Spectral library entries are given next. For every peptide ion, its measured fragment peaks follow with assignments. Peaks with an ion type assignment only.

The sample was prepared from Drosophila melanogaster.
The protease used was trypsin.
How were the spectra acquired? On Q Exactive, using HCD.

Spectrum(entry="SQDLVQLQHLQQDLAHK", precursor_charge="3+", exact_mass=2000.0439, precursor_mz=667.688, MZ=[101.071, 110.072, 129.102, 130.086, 147.112, 199.071, 201.123, 209.103, 216.098, 228.134, 229.118, 244.093, 266.161, 284.171, 314.098, 328.186, 331.124, 341.217, 355.208, 379.208, 416.214, 427.183, 444.209, 456.243, 468.292, 545.293, 583.321, 600.812, 657.345, 665.864, 694.350, 711.374, 720.889, 721.382, 729.893, 779.427, 821.429, 822.413, 835.972, 839.436, 884.970, 893.482, 952.519, 1089.578, 1200.612, 1217.630, 1330.727], rel=[226, 970, 293, 258, 278, 206, 211, 131, 950, 292, 339, 139, 250, 496, 416, 174, 1000, 134, 214, 102, 124, 79, 165, 123, 212, 193, 117, 167, 85, 241, 87, 95, 183, 430, 200, 375, 103, 180, 145, 182, 82, 356, 258, 298, 121, 105, 100], ann=["immonium Q", "immonium H", "y1-H2O", "y1-NH3", "y1", "b2-NH3", "DL-CO internal", "AH internal", "b2", "VQ internal", "DL internal", "QD internal", "y2-H2O", "y2", "b3-NH3", "DLV internal", "b3", "LVQ internal", "y3", "LQH internal", "a4", "b4-NH3", "b4", "QDLV internal", "y4", "y9²⁺", "y5", "y10-NH3²⁺", "y11-NH3²⁺", "y11²⁺", "y6-NH3", "y6", "y12-H2O²⁺", "y12-NH3²⁺", "y12²⁺", "y13²⁺", "y7-H2O", "y7-NH3", "y14²⁺", "y7", "y15-NH3²⁺", "y15²⁺", "y8", "y9", "y10-NH3", "y10", "y11"])
P(correct): 0.99